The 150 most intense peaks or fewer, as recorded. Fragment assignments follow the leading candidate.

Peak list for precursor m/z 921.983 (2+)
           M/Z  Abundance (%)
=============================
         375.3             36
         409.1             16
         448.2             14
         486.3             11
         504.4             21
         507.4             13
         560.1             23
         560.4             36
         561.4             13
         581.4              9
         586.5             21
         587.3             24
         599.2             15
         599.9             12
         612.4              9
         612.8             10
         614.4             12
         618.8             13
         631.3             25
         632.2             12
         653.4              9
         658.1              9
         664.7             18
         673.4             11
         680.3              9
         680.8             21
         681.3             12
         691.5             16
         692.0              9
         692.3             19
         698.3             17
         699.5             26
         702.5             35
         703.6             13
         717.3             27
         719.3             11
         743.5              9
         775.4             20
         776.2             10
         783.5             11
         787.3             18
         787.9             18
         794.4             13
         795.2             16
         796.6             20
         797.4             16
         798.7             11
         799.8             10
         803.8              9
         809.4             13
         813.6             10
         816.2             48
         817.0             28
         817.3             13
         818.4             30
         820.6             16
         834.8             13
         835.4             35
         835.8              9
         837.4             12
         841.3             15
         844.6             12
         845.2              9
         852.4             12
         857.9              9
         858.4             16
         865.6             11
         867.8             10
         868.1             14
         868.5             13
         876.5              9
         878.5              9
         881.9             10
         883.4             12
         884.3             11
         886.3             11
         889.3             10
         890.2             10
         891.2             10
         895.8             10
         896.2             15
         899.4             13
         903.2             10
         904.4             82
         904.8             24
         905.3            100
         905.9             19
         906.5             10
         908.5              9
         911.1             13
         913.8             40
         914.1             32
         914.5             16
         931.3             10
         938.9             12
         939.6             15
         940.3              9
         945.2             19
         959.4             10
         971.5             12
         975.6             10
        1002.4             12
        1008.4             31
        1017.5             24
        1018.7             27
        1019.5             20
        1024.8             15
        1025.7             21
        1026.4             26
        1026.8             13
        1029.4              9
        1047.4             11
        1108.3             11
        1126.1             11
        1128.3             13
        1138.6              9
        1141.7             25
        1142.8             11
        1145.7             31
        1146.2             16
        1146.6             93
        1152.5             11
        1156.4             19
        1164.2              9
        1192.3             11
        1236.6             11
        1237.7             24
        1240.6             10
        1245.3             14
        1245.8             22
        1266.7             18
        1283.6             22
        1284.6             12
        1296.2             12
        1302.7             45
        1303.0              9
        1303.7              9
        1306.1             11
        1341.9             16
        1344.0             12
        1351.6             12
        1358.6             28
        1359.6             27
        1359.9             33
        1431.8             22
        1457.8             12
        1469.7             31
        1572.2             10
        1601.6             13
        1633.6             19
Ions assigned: [(904.4, "y(9)"), (816.2, "y(18)^2"), (560.4, "y(5)"), (375.3, "y(3)"), (702.5, "y(7)"), (1145.7, "y(11)"), (1358.6, "y(14)"), (1359.6, "y(14) M+1"), (631.3, "y(6)"), (1141.7, "b(13)"), (1017.5, "y(10)"), (1283.6, "b(15)"), (1266.7, "b(15)-17"), (698.3, "b(9)"), (599.2, "b(8)"), (939.6, "b(11)"), (561.4, "y(5) M+1"), (703.6, "y(7) M+1"), (632.2, "y(6) M+1"), (1284.6, "b(15) M+1"), (1142.8, "b(13) M+1"), (581.4, "b(8)-18")]
Leading candidate: VLGGSAGGVQLSDAAGQTVR
Confidence in the match: 99%
Also possible: -
Modified residues: none; Share of listed intensity explained: 21%; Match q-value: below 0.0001; Protein match: Amine oxidase (AB1Y20_001243, A0AB34KCT6); Location: 234-253; Precursor neutral mass: 1841.951 Da

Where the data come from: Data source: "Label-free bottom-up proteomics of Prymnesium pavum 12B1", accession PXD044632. The sample comes from Prymnesium parvum. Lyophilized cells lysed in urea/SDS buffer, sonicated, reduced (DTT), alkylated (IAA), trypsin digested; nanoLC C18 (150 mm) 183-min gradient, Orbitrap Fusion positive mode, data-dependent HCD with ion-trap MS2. Protease used: trypsin. Spectra from Orbitrap Fusion, fragmentation method CID. Low-resolution MS/MS; allow 0.5 m/z on fragment masses.